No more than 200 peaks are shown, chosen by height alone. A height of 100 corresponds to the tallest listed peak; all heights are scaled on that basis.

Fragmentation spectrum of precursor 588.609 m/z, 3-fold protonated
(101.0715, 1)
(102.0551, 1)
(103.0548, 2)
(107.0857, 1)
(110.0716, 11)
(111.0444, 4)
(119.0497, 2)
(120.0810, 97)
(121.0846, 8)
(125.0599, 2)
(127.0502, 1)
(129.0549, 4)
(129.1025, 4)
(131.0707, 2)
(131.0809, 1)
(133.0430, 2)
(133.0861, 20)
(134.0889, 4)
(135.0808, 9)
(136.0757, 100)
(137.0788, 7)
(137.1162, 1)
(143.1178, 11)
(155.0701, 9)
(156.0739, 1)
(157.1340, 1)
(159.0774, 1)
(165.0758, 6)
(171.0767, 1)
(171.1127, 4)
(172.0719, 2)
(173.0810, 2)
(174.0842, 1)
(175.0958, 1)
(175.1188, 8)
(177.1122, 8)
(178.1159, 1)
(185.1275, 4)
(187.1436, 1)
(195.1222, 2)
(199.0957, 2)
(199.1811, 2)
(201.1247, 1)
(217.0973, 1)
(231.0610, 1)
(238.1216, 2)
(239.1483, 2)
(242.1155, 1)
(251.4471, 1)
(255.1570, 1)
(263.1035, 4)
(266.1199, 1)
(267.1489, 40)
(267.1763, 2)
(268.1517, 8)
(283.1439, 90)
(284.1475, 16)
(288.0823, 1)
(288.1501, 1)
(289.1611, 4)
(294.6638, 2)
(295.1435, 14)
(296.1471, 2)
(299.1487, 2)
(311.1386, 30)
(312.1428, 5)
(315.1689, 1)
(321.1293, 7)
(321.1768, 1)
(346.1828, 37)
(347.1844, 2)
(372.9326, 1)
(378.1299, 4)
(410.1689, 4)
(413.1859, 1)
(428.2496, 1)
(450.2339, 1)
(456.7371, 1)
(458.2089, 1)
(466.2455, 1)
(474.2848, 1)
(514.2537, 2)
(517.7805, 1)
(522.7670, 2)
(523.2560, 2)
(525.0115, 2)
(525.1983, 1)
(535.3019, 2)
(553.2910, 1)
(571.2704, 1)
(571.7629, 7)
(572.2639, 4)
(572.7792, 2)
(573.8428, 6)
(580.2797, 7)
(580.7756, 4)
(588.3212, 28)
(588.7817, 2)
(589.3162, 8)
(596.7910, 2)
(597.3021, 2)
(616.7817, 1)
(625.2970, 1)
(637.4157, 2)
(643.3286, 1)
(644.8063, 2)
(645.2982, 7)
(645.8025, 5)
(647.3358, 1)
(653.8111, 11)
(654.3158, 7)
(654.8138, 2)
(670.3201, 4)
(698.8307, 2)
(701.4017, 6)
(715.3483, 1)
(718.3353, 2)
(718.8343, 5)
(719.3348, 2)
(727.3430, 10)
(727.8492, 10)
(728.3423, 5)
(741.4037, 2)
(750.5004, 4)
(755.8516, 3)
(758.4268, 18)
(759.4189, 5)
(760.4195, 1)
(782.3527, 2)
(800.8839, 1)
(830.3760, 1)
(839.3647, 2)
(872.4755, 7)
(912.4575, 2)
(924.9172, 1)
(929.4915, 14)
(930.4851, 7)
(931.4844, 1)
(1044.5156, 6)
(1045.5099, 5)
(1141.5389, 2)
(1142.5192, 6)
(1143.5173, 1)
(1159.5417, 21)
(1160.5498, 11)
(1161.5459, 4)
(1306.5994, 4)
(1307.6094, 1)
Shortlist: {"YFFFDDGNGLKGNRN": "secure, 99%"}
Explained intensity: 68% | Organism: Homo sapiens | Order taken from the database: K11-N13, R14-N15
Peak identities: immonium Y at 136.0757 | immonium F at 120.0810 | a2 at 283.1439 | int(FF-CO) at 267.1489 | b2 at 311.1386 | y11 at 1159.5417 | y7 at 758.4268 | a2 iso1 at 284.1475 | int(FF) at 295.1435 | y9 at 929.4915 | y12^2 at 653.8111 | int(GL-CO) at 143.1178 | y11 iso1 at 1160.5498 | y13^2 iso1 at 727.8492 | y13^2 at 727.3430 | immonium F iso1 at 121.0846 | int(FF-CO) iso1 at 268.1517 | y12^2 iso1 at 654.3158 | y12-NH3^2 at 645.2982 | y8 at 872.4755 | y11-NH3^2 at 571.7629 | y11^2 at 580.2797 | immonium Y iso1 at 137.0788 | y6 at 701.4017 | y11-NH3 at 1142.5192 | y10 at 1044.5156 | y13-NH3^2 at 718.8343 | y12-NH3^2 iso1 at 645.8025 | b2 iso1 at 312.1428 | y10 iso1 at 1045.5099 | int(FFD) at 410.1689 | int(FD) at 263.1035 | y11-NH3^2 iso1 at 572.2639 | y2 at 289.1611 | y12 at 1306.5994 | y11 iso2 at 1161.5459 | int(GL) at 171.1127 | int(FDD) at 378.1299 | y12-H2O^2 at 644.8063 | y12^2 iso2 at 654.8138 | y13-NH3^2 iso1 at 719.3348 | y9-NH3 at 912.4575 | y10-NH3^2 at 514.2537 | y13-H2O^2 at 718.3353 | y7-NH3 at 741.4037 | y10^2 at 522.7670 | int(GN) at 172.0719 | y11-H2O at 1141.5389 | int(FF) iso1 at 296.1471 | y5^2 at 294.6638 | int(FFDD) at 525.1983 | b3 at 458.2089 | y9-NH3^2 at 456.7371 | y11-H2O^2 at 571.2704 | y11-NH3 iso1 at 1143.5173 | y14^2 at 800.8839 | y12 iso1 at 1307.6094 | int(DD) at 231.0610 | int(DDG) at 288.0823

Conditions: Derived from Homo sapiens. Conditions of this sample: strain: Jurkat; extract: K-GG peptide immunoprecipitation; method: SILAC triple labelling (light/medium/heavy), basic reversed-phase fractionation; fraction: basic reversed-phase fraction 5. Fragmentation used: HCD.